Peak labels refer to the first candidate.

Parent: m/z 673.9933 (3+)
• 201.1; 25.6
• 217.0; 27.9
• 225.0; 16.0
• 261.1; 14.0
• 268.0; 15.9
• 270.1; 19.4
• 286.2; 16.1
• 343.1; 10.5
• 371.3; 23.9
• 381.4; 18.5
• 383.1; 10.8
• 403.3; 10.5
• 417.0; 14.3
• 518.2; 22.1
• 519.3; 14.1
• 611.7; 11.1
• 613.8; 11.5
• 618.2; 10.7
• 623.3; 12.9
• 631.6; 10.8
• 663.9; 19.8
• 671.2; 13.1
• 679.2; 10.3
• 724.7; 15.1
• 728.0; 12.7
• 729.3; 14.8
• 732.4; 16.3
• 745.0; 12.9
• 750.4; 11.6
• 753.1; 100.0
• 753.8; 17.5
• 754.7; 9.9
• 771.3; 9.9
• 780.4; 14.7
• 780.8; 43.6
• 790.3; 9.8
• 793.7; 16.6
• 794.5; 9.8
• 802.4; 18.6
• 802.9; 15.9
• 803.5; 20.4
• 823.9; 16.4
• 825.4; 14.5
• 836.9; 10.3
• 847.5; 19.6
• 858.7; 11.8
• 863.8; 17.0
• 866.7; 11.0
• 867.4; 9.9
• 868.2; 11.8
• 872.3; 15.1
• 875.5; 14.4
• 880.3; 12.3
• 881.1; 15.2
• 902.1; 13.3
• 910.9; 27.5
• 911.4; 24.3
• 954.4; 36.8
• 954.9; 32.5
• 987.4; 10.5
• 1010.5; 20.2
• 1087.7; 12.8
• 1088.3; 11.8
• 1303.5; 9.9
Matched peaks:
261.1 → y2 +LE
518.2 → y4 +KE
732.4 → y6 +TI
847.5 → y7 +D
631.6 → y10(2+) +NHY
753.1 → y12(2+) +GW
802.4 → y13(2+) +V
867.4 → y14(2+) +E
910.9 → y15(2+) +S
954.4 → y16(2+) +S
201.1 → b2 +LS
880.3 → b15(2+)
270.1 → b3-H2O
1010.5 → y8 or b9
Best candidate: LSSEVGWNHYDTIKELE
ID confidence: 0.99
Monoisotopic mass: 2018.9585 Da
Error: -0.2 ppm
Explained intensity: 32%
Backbone bonds with an ion: 10 of 16
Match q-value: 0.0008
Neutral mass: 2018.958 Da
Cleavage: one end was not made by the enzyme

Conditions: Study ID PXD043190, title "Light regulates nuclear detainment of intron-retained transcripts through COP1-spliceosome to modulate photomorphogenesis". This one is from Arabidopsis thaliana. Conditions of this sample: genotype: DCS6 overexpression (YFP tag); treatment: immunoprecipitation bait DCS6 (YFP tag). Protease used: trypsin. MS instrument: Orbitrap Fusion | fragmentation: HCD. Fragment masses are of low resolution, good to about 0.5 m/z.